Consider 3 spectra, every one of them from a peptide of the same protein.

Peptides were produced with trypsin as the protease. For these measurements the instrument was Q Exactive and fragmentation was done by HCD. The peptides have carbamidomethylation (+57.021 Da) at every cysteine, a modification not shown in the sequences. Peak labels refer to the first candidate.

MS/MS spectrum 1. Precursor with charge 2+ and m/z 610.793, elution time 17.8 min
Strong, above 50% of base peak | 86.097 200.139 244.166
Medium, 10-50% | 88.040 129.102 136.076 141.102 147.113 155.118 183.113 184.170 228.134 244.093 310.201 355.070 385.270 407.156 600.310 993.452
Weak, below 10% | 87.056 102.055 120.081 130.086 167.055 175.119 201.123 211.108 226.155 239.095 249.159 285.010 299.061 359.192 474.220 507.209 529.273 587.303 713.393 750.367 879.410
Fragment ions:
ion	m/z
y1	147.113
y2	244.166
y3	359.192
y4	474.220
y5	587.303
y6	750.367
y7	879.410
y8	993.452
b2	228.134
y1-H2O	129.102
y1-NH3	130.086
y2-H2O	226.155
b2-NH3	211.108
a1	87.056
a2	200.139
int(NE)	244.093
int(NEY)	407.156
int(YIDD)	507.209
Imm-L/I	86.097
Imm-D	88.040
Imm-E	102.055
Imm-Y	136.076
Likeliest peptide: NINEYIDDPK - 0.99

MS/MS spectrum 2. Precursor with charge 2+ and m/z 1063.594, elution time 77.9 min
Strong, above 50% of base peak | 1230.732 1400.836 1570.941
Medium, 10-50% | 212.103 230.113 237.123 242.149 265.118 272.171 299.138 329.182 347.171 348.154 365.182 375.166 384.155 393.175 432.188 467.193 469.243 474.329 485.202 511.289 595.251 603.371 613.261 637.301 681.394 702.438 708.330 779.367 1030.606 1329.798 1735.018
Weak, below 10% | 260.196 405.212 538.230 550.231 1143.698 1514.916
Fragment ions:
ion	m/z
y2	260.196
y4	474.329
y5	603.371
y6	702.438
y9	1030.606
y10	1143.698
y11	1230.732
y12	1329.798
y13	1400.836
y15	1570.941
b3	230.113
b4	393.175
b6	613.261
b3-H2O	212.103
b4-H2O	375.166
b5-H2O	538.230
b6-H2O	595.251
b7-H2O	708.330
b8-H2O	779.367
a4	365.182
int(TY-CO)	237.123
int(GIA)	242.149
int(TY)	265.118
int(INT)	329.182
int(YYG)	384.155
int(YGIA)	405.212
int(TYYG)	485.202
Likeliest peptide: GATYYGIAVSINTIVETLLK - 0.99

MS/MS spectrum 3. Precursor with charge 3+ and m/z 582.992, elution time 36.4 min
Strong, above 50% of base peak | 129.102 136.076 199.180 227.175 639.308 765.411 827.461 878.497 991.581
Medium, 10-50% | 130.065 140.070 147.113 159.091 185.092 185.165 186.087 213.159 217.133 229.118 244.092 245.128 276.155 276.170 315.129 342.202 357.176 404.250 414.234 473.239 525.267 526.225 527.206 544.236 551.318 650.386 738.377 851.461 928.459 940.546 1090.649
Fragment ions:
ion	m/z
y1	147.113
y2	276.155
y3	404.250
y4	551.318
y5	650.386
y6	765.411
y7	878.497
y8	991.581
y9	1090.649
b5	544.236
y1-H2O	129.102
b5-H2O	526.225
b5-NH3	527.206
b6-H2O	639.308
b7-H2O	738.377
b8-H2O	851.461
int(LV-CO)	185.165
int(AN)	186.087
int(LI-CO)	199.180
int(LV)	213.159
int(LI)	227.175
int(ID)	229.118
int(NE)	244.092
int(FK)	276.170
int(ANE)	315.129
int(ELV)	342.202
int(NEL)	357.176
Likeliest peptide: QTANELVLIDVFKEK - 0.99

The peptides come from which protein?
L-lactate dehydrogenase (ldh, A3DCA4, Acetivibrio thermocellus).

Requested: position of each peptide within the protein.
QTANELVLIDVFKEK (30-44), NINEYIDDPK (196-205), GATYYGIAVSINTIVETLLK (232-251).

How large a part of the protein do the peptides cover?
14%, that is 45 of 318 residues.